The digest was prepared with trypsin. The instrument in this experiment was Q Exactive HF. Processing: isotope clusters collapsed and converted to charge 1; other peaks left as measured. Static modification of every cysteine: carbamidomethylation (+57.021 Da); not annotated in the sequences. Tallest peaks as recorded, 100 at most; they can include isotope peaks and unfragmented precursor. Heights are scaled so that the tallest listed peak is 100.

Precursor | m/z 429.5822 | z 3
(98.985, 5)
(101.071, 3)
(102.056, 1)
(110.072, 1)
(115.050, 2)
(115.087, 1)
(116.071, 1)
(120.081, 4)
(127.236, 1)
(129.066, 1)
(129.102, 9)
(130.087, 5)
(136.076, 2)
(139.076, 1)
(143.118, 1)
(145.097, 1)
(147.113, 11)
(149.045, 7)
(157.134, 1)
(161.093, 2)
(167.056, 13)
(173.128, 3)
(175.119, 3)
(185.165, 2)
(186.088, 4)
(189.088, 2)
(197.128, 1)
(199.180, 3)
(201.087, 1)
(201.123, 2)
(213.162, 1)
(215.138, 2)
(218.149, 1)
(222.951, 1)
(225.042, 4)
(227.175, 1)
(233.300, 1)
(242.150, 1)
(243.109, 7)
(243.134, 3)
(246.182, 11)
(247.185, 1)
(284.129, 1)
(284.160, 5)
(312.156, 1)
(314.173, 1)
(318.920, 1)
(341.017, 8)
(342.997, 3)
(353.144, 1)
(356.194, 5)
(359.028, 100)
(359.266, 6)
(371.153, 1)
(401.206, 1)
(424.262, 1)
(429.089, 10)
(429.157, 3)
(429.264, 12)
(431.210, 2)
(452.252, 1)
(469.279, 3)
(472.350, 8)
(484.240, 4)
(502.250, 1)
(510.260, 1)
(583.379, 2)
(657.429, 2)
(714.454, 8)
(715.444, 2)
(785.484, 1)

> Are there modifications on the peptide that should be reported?
None.

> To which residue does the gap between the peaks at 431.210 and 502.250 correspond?
The difference is 71.040, which corresponds to alanine (A), residue mass 71.037.

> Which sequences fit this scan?
TSIEAAGGQLIVK (prob. 0.99)

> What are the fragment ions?
immonium Q = 101.07, immonium E = 102.06, y1-H2O = 129.10, y1-NH3 = 130.09, y1 = 147.11, a2 = 161.09, internal AGG = 186.09, b2 = 189.09, internal GGQ = 243.11, y2 = 246.18, y2 M+1 = 247.19, b3-H2O = 284.16, internal IEA = 314.17, internal GGQL = 356.19, y3 = 359.27, internal SIEA = 401.21, b4 = 431.21, y4 = 472.35, b5-H2O = 484.24, b5 = 502.25, y5-NH3 = 583.38, y6 = 657.43, y7 = 714.45, y8 = 785.48

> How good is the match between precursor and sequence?
The deviation from the calculated m/z of 429.5820 is +0.5 ppm.

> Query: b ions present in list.
b2, b4 and b5.

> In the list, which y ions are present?
y1, y2, y3, y4, y6, y7 and y8.